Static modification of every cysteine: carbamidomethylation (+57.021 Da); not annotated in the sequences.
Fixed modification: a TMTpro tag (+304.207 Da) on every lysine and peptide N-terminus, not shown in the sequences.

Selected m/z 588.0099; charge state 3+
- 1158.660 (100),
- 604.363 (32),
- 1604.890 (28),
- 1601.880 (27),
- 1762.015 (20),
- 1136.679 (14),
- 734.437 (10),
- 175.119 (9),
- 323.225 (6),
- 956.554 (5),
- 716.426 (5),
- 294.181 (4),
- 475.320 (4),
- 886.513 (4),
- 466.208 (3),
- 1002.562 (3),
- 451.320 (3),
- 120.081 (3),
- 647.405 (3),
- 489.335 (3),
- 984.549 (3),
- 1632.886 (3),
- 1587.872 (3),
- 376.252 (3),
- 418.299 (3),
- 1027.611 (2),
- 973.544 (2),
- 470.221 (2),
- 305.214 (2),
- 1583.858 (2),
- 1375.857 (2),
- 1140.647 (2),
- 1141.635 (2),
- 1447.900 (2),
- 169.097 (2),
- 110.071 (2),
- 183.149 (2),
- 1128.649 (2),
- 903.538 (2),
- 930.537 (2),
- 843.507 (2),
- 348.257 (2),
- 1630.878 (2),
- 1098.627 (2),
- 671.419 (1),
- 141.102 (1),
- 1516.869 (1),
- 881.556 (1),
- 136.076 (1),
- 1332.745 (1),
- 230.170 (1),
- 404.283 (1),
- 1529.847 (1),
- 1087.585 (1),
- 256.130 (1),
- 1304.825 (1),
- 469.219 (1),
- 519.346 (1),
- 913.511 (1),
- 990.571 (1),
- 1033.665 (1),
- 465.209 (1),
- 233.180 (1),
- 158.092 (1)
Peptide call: unassigned
Neutral mass: 1761.008 Da

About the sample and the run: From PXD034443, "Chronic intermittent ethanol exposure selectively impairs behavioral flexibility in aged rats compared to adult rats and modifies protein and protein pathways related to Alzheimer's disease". The sample was obtained from Rattus norvegicus. Sample conditions: material: hippocampus; time: aged (70 weeks old at start); tmt mix: ethanol gavage and water gavage rats; fraction: 13. Digested with trypsin. Which instrument? Q Exactive HF.